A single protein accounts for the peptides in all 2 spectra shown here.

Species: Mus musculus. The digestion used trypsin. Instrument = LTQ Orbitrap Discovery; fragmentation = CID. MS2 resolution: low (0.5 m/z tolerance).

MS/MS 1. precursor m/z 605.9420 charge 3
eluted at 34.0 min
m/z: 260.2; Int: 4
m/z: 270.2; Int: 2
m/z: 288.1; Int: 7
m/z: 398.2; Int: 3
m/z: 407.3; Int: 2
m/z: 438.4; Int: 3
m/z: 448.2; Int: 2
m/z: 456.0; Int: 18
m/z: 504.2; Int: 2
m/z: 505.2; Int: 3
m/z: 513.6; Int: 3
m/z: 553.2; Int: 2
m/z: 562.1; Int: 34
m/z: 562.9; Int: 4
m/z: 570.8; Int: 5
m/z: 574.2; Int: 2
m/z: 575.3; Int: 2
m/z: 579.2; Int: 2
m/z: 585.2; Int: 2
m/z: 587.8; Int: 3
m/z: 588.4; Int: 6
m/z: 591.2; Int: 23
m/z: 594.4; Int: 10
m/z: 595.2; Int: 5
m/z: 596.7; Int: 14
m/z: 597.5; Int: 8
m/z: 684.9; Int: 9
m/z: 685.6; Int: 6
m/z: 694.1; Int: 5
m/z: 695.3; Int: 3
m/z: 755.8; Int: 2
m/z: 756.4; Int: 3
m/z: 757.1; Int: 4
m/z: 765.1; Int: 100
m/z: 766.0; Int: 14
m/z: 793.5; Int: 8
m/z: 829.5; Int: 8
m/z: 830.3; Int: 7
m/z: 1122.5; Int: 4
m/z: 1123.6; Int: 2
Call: [+57.0215]-TEC[+57.0215]FVPDDKEEYVK
Confidence: fairly high, 85%
Ion assignments: 765.1 (y12 2+), 562.1 (y9 2+), 456.0 (y7 2+), 684.9 (y11 2+), 829.5 (y13 2+), 288.1 (b2), 694.1 (b5), 1122.5 (y9), 398.2 (y6 2+), 1123.6 (y9 isotope), 448.2 (b3)

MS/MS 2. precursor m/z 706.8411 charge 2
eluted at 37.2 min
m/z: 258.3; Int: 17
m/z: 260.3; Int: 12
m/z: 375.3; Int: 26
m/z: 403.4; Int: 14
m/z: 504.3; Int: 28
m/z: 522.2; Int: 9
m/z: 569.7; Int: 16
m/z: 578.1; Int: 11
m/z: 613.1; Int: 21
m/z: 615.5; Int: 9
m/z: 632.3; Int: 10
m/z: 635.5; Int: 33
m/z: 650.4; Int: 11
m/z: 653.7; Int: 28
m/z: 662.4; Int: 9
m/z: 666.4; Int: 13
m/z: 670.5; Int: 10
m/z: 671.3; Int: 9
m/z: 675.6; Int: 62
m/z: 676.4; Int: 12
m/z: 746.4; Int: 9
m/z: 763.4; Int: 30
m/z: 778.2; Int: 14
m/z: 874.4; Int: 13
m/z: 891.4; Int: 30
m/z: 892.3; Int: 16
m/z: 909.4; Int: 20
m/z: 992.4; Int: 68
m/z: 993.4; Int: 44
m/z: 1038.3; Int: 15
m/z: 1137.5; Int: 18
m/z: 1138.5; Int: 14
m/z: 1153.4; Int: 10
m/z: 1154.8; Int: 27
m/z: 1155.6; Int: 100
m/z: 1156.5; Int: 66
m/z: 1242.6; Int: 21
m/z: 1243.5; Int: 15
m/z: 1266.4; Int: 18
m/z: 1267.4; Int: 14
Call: [+57.0215]-LSYTQQMEDLK
Confidence: fairly high, 85%
Ion assignments: 1155.6 (y9), 992.4 (y8), 1156.5 (y9 isotope), 993.4 (y8 isotope), 635.5 (y5), 891.4 (y7), 763.4 (y6), 504.3 (y4 or b4-H2O), 375.3 (y3), 1242.6 (y10), 909.4 (b7), 1137.5 (y9-H2O), 1266.4 (b10), 258.3 (b2), 892.3 (y7 isotope), 1243.5 (y10 isotope), 1038.3 (b8), 403.4 (b3-H2O), 1267.4 (b10 isotope), 1138.5 (y9-H2O isotope), 778.2 (b6), 874.4 (y7-NH3), 260.3 (y2), 650.4 (b5), 632.3 (b5-H2O), 1153.4 (b9), 746.4 (y6-NH3), 522.2 (b4)

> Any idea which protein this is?
Myosin-6 (Myh6, Q02566).